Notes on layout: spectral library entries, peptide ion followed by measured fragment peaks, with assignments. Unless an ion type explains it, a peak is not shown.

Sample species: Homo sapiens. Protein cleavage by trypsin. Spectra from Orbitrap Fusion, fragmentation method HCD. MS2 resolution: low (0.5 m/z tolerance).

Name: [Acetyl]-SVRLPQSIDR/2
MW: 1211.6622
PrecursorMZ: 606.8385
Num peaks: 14
175.10 999 y1+
201.22 340 a2+
211.13 229 b2-H2O+
385.31 242 b3+
490.35 130 y4+
498.31 192 b4+
598.02 438 prec-H2O++
715.39 526 y6+
716.45 194 y6+ isotope
723.43 159 b6+
811.51 174 y7-NH3+
828.49 227 y7+
1038.57 547 b9+
1039.64 433 b9+ isotope
Reliability: 99%